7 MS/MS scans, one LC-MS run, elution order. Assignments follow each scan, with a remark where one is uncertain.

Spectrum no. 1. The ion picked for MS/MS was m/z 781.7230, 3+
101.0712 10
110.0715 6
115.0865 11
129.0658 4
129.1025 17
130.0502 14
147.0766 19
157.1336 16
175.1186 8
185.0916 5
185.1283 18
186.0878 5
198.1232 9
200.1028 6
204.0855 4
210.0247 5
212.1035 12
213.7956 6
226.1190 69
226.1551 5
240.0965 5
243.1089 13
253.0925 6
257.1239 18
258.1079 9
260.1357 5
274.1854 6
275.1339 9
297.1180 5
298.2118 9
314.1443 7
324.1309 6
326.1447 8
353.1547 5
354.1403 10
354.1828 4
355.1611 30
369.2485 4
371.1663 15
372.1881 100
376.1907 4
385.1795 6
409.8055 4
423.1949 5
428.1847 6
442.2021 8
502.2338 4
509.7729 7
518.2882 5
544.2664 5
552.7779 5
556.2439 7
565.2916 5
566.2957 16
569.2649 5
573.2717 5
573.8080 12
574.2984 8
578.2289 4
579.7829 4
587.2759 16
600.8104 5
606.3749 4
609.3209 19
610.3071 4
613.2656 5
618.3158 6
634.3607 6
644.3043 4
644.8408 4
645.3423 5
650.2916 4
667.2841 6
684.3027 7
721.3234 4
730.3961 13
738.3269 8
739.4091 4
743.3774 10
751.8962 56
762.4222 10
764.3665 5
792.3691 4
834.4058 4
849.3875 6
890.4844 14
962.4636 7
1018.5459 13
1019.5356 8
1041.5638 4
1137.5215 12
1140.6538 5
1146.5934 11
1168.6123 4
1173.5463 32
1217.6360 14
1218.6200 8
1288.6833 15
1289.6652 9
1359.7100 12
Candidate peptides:
1. AILAQHQQQQAAAGGQQGGQPQQ [secure, 99%]
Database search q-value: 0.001 | From protein: K Homology domain-containing protein (DPMN_150610, A0A9D4FE32) | Neutral mass: 2342.147 Da
Annotation: y1 +Q (147.0766), y2 +Q (275.1339), y3 +P (372.1881), b2 +AI (185.1283), b3 +L (298.2118), b4 +A (369.2485), b6 +QH (634.3607), b7 +Q (762.4222), b8 +Q (890.4844), b9 +Q (1018.5459), b9²⁺ (509.7729), b10 +Q (1146.5934), b10²⁺ (573.8080), b11 +A (1217.6360), b11²⁺ (609.3209), b12 +A (1288.6833), b12²⁺ (644.8408), b13 +A (1359.7100), y1-H2O (129.0658), y1-NH3 (130.0502), y2-H2O (257.1239), y2-NH3 (258.1079), y3-NH3 (355.1611), b10-NH3²⁺ (565.2916), b11-NH3²⁺ (600.8104), a2 (157.1336), a6 (606.3749), internal AGG (186.0878), internal AAG (200.1028), internal GGQ (243.1089), internal GQQ (314.1443), internal GGQQ (371.1663), internal QQQ (385.1795), immonium Q (101.0712), immonium H (110.0715), b12²⁺ iso1 (645.3423)

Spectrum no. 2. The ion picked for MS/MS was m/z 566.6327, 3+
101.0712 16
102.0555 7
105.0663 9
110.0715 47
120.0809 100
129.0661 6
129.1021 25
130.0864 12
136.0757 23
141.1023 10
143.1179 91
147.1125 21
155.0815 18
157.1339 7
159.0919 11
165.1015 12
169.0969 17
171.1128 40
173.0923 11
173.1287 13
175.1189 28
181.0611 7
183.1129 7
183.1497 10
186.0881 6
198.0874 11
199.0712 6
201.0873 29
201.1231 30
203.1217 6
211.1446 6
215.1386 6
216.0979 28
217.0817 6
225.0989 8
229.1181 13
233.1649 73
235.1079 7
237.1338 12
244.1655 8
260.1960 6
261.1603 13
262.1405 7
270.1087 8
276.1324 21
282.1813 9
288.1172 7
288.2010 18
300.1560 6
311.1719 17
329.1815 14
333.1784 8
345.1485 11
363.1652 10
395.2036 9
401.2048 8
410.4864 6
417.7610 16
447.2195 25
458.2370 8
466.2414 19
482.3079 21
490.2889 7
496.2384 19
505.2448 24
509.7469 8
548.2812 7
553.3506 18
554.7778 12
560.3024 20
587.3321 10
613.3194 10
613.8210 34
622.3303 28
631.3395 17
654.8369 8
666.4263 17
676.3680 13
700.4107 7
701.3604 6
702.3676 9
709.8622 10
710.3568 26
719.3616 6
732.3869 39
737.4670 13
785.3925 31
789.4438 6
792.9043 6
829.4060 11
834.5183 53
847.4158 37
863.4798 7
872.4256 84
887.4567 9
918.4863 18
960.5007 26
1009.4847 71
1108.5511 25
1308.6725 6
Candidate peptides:
1. IFQSIVHSYGVAGYR isolated at M+1 [secure, 99%]
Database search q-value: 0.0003 | From protein: V-type proton ATPase subunit a (DPMN_026949, A0A9D4RD15) | Neutral mass: 1696.876 Da (M+1 peak)
Annotation: y1 +R (175.1189), y3 +GY (395.2036), y4 +A (466.2414), y6 +GV (622.3303), y7 +Y (785.3925), y8 +S (872.4256), y9 +H (1009.4847), y9²⁺ (505.2448), y10 +V (1108.5511), y10²⁺ (554.7778), y12 +SI (1308.6725), y12²⁺ (654.8369), b2 +IF (261.1603), y5-NH3 (548.2812), y9-H2O²⁺ (496.2384), y13-H2O²⁺ (709.8622), y13-NH3²⁺ (710.3568), b4-H2O (458.2370), a2 (233.1649), internal QSI-H2O (311.1719), internal QSI (329.1815), internal FQS (363.1652), immonium Q (101.0712), immonium H (110.0715), immonium F (120.0809), immonium Y (136.0757)

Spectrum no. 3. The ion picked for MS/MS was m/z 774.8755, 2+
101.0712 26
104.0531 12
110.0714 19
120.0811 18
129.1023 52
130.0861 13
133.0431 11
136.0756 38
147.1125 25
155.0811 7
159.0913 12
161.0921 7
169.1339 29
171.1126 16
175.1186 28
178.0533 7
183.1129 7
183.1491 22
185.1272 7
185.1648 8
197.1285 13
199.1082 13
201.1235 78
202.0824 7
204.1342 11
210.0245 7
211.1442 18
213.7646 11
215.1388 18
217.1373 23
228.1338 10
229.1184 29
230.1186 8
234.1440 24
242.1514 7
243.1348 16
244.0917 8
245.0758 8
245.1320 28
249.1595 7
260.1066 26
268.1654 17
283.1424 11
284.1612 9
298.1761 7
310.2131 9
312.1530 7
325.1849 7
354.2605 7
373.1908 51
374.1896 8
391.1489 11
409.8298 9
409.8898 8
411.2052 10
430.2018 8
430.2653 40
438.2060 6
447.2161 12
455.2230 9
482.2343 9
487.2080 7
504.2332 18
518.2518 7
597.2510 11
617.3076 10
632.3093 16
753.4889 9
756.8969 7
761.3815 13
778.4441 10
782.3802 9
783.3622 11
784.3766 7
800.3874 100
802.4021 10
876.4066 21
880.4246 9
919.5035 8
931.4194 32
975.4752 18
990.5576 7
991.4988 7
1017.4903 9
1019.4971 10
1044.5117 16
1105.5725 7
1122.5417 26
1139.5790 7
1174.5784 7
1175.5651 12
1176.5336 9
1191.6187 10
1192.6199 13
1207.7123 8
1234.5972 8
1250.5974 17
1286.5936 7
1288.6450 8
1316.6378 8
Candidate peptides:
1. IMQMLMPANAQDGK isolated at M+1 [secure, 99%]
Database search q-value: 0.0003 | From protein: CD109 antigen (DPMN_173336, A0A9D4E4W8) | Neutral mass: 1547.736 Da (M+1 peak)
Annotation: y1 +K (147.1125), y2 +G (204.1342), y4 +QD (447.2161), y5 +A (518.2518), y6 +N (632.3093), y8 +PA (800.3874), y9 +M (931.4194), y10 +L (1044.5117), y11 +M (1175.5651), b2 +IM (245.1320), b3 +Q (373.1908), b4 +M (504.2332), b5 +L (617.3076), y1-H2O (129.1023), y1-NH3 (130.0861), y4-NH3 (430.2018), y8-H2O (782.3802), y8-NH3 (783.3622), y12-NH3 (1286.5936), b4-NH3 (487.2080), a2 (217.1373), internal MQM (391.1489), internal PANAQ (482.2343), immonium Q (101.0712), immonium M (104.0531)

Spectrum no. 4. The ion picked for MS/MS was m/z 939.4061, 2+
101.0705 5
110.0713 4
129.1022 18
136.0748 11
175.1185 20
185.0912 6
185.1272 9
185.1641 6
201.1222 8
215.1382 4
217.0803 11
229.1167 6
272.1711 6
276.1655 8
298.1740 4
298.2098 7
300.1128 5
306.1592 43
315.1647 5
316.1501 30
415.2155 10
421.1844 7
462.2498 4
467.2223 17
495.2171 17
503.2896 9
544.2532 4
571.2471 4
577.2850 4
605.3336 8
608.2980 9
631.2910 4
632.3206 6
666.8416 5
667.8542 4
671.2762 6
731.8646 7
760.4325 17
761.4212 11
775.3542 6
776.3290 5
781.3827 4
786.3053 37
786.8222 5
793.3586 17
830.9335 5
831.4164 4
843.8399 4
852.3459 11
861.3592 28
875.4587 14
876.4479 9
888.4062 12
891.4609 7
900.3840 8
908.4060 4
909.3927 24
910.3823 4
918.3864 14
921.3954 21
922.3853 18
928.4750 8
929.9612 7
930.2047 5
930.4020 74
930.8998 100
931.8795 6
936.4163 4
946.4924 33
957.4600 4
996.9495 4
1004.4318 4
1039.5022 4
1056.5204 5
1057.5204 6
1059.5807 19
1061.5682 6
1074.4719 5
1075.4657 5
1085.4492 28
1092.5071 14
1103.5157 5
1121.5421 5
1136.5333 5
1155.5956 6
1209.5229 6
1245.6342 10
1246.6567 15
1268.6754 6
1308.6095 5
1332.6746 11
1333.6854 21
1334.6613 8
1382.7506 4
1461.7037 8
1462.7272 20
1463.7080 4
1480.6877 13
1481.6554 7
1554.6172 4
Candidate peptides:
1. C(pyrocam)RELEDALDSERDMR [favoured, 70%]
2. anything else [outside chance, 30%]
Neutral mass: 1876.798 Da
Annotation: y1 +R (175.1185), y2 +M (306.1592), y3 +D (421.1844), y4 +R (577.2850), y6 +SE (793.3586), y9 +ALD (1092.5071), b2 +C(pyrocam)R (300.1128), b5 +ELE (671.2762), b6 +D (786.3053), b9 +ALD (1085.4492), b13²⁺ (786.8222), b14²⁺ +M (852.3459), y6-H2O (775.3542), y6-NH3 (776.3290), y8-NH3 (1004.4318), y9-NH3 (1075.4657), b14-NH3²⁺ (843.8399), prec-H2O²⁺ (930.4020), prec-NH3²⁺ (930.8998), internal LDS (316.1501)

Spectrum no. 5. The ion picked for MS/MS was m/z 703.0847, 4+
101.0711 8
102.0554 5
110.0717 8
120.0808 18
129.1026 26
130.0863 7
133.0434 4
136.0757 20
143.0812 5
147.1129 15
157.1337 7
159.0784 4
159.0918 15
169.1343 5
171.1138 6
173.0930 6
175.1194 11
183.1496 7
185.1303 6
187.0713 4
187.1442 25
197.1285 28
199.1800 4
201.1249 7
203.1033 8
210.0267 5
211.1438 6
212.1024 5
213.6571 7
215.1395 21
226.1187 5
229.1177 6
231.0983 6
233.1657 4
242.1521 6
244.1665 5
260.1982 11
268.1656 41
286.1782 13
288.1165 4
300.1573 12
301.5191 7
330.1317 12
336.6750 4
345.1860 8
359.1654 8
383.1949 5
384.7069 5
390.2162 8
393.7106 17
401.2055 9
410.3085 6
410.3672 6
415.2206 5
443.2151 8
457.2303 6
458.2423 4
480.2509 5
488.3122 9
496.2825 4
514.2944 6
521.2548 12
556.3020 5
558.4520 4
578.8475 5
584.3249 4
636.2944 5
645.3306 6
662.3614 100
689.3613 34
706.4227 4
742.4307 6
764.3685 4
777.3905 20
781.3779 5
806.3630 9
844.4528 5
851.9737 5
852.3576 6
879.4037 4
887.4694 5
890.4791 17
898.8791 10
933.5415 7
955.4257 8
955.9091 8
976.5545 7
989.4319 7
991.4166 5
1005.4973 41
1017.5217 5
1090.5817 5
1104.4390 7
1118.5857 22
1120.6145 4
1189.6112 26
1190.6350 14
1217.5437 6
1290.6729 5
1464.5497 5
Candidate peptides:
1. TTKPFNPLLGETYELDHTDDMGWK isolated at M+1 [secure, 99%]
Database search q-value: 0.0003 | From protein: Oxysterol-binding protein (DPMN_100244, A0A9D4LFJ3) | Neutral mass: 2808.310 Da (M+1 peak)
Annotation: y1 +K (147.1129), y3 +GW (390.2162), y4 +M (521.2548), y7 +TDD (852.3576), y8 +H (989.4319), y9 +D (1104.4390), y10 +L (1217.5437), y15²⁺ (898.8791), y16²⁺ +L (955.4257), b2 +TT (203.1033), b6 (689.3613), b6²⁺ (345.1860), b7²⁺ +P (393.7106), y1-H2O (129.1026), y1-NH3 (130.0863), b6-NH3²⁺ (336.6750), b7-H2O²⁺ (384.7069), internal LGE (300.1573), internal LGET (401.2055), immonium E (102.0554), immonium H (110.0717), immonium F (120.0808), immonium Y (136.0757), immonium W (159.0918)

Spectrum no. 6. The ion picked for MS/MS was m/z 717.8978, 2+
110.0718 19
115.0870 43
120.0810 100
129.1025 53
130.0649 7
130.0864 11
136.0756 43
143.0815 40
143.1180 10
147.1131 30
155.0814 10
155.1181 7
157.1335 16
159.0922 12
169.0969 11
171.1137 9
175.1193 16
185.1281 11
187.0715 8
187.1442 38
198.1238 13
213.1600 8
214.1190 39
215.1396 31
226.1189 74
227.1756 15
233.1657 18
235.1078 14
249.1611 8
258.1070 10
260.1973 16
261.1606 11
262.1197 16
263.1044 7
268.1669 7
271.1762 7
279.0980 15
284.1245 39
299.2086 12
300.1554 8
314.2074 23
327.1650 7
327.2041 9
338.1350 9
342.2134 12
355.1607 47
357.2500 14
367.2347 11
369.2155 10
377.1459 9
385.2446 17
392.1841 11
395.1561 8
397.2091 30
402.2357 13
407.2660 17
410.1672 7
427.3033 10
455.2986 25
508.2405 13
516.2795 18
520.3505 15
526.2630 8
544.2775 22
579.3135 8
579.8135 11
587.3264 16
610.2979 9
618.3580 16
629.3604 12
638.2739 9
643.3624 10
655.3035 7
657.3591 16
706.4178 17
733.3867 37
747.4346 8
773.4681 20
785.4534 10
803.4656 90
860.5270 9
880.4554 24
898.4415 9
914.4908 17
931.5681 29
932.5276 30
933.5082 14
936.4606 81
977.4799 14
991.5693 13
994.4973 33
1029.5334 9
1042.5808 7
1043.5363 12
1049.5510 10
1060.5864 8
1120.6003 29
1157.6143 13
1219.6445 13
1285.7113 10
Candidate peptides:
1. TIVALPYMELQR isolated at M+1 [uncertain, 55%]
2. anything else [uncertain, 45%]
Neutral mass: 1433.781 Da (M+1 peak)
Annotation: y1 +R (175.1193), y7 (936.4606), y8 +L (1049.5510), y10 +VA (1219.6445), b2 +TI (215.1396), b3 +V (314.2074), b4 +A (385.2446), b4-H2O (367.2347), a2 (187.1442), a4 (357.2500), immonium Y (136.0756)

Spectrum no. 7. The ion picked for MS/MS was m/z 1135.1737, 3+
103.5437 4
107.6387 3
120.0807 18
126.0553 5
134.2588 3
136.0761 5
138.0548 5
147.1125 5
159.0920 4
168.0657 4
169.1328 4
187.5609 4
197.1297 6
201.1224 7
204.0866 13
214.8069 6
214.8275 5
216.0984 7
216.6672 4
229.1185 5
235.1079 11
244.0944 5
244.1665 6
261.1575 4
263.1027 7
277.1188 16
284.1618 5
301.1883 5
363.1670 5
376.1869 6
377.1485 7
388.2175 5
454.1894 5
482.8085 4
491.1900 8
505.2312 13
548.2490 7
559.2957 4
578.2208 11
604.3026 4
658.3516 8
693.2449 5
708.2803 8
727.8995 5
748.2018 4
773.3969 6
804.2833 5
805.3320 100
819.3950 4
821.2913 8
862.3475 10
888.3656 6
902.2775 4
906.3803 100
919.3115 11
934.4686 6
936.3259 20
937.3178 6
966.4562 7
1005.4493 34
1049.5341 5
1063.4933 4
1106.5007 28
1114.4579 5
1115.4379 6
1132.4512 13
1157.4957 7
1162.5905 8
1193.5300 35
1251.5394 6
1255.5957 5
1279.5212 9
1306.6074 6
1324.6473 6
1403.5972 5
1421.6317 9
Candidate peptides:
1. DFNNSDQDPVFSQVFELDLSTVSPC(pam)C(cam)SGPK [favoured, 70%]
2. anything else [outside chance, 30%]
Neutral mass: 3402.499 Da
Annotation: y1 +K (147.1125), y2 +P (244.1665), y3 +G (301.1883), y4 +S (388.2175), y5 +C(cam) (548.2490), y8 +SPC(pam) (906.3803), y9 +V (1005.4493), y10 +T (1106.5007), y11 +S (1193.5300), y12 +L (1306.6074), y13 +D (1421.6317), b2 +DF (263.1027), b3 +N (377.1485), b4 +N (491.1900), b5 +S (578.2208), b6 +D (693.2449), b7 +Q (821.2913), b8 +D (936.3259), b10 +PV (1132.4512), b11 +F (1279.5212), y3-NH3 (284.1618), y8-H2O (888.3656), b7-NH3 (804.2833), b8-NH3 (919.3115), b10-H2O (1114.4579), b10-NH3 (1115.4379), a2 (235.1079), internal PV-CO (169.1328), internal PV (197.1297), internal LS (201.1224), internal SQ (216.0984), internal LD (229.1185), internal DQ (244.0944), internal FE (277.1188), internal FSQ (363.1670), internal VFE (376.1869), internal FELD (505.2312), internal PVFSQV (658.3516), immonium F (120.0807)

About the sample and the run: The sample was taken from Dreissena rostriformis bugensis. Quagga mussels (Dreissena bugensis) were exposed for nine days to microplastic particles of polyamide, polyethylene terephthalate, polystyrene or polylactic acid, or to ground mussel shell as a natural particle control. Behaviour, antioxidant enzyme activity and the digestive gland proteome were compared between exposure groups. Sample conditions: material: digestive gland. Digested with trypsin. The experiment used Q Exactive HF-X as its mass spectrometer.